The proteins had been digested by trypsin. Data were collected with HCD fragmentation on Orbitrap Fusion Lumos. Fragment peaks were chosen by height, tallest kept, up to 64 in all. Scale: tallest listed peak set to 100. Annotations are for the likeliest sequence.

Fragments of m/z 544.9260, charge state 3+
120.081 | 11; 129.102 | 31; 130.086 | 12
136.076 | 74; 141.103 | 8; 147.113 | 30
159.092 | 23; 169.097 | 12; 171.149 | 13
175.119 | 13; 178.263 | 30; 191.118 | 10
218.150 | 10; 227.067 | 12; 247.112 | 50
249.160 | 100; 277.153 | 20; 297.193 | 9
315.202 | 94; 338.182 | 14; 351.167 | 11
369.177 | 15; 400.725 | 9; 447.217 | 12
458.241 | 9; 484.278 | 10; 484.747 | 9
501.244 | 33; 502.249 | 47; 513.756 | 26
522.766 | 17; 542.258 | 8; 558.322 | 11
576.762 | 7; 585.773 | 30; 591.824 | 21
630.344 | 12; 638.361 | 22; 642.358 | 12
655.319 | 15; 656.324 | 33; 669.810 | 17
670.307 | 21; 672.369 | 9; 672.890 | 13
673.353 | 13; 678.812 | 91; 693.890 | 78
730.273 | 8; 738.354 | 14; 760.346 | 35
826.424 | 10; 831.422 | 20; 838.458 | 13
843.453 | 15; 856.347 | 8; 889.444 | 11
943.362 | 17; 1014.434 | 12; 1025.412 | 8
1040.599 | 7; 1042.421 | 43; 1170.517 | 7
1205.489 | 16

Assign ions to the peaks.
y1 +K (147.113) | y2 +A (218.150) | y3 +P (315.202) | y6 +SGV (558.322) | y7 +D (673.353) | y9 +GT (831.422) | y10++ +H (484.747) | y11++ +D (542.258) | y12++ +S (585.773) | y13++ +W (678.812) | y14++ +Y (760.346) | b2 +LY (277.153) | y1-H2O (129.102) | y1-NH3 (130.086) | y3-H2O (297.193) | y7-NH3 (656.324) | y12-H2O++ (576.762) | y13-H2O++ (669.810) | y13-NH3++ (670.307) | a2 (249.160) | internal PA-CO (141.103) | internal PA (169.097) | imm(Y) (136.076) | imm(W) (159.092)

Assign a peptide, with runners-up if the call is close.
LYWSDHGTDSGVPAK
Confidence: almost certain